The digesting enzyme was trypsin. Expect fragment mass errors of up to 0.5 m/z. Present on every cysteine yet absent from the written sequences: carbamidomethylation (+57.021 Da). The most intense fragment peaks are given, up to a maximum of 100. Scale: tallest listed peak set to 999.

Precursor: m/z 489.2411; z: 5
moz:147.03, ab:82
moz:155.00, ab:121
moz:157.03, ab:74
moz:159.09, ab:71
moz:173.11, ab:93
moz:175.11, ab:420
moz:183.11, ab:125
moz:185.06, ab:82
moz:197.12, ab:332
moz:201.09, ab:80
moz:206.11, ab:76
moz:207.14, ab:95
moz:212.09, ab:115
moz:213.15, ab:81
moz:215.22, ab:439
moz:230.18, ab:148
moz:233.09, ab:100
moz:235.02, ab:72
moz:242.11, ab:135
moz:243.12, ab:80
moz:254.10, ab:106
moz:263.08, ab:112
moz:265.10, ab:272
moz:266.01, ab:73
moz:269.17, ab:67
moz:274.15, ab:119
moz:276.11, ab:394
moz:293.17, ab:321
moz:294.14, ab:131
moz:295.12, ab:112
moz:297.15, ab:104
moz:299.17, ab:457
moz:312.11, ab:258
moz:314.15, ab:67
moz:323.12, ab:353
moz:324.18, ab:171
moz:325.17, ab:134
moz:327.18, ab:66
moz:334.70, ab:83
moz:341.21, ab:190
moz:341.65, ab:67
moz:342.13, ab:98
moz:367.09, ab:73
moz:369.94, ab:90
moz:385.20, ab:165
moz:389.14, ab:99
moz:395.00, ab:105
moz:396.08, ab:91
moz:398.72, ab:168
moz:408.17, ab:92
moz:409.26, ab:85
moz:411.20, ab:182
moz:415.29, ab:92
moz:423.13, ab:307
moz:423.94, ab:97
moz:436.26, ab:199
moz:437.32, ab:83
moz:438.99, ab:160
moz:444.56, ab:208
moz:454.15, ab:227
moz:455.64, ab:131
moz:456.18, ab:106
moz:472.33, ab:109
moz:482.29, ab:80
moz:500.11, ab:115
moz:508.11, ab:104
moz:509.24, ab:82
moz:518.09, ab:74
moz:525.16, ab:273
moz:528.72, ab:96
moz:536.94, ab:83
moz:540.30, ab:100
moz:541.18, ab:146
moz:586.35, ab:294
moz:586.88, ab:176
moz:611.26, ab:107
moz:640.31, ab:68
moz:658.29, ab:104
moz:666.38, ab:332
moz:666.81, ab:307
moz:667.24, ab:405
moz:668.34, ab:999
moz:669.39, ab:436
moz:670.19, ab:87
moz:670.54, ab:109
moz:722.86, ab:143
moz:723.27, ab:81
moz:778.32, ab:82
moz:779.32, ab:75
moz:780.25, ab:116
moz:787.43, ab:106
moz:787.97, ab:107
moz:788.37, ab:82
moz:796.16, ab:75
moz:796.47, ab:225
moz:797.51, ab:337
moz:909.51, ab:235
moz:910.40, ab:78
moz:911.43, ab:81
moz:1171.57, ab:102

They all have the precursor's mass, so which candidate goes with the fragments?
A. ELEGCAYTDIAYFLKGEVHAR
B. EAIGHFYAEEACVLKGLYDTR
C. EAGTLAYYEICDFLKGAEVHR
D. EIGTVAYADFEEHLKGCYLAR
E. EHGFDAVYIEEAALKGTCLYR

Option C. Matches (b and y ions) = 14 for A, 11 for B, 25 for C, 8 for D and 9 for E.

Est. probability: 99%
Peak labels:
m/z 173.11: a(2)
m/z 175.11: y(1)
m/z 183.11: b(2)-H2O
m/z 201.09: b(2)
m/z 206.11: y(3)++
m/z 312.11: y(2)
m/z 334.70: y(6)++
m/z 398.72: y(7)++
m/z 411.20: y(3)
m/z 472.33: b(5)
m/z 482.29: y(12)+++
m/z 540.30: y(4)
m/z 586.35: y(10)++
m/z 611.26: y(5)
m/z 666.38: y(11)++
m/z 668.34: y(6)
m/z 669.39: y(6) 13C
m/z 722.86: y(12)++
m/z 787.43: y(13)++
m/z 796.47: y(7)
m/z 909.51: y(8)
m/z 910.40: y(8) 13C
m/z 1171.57: y(10)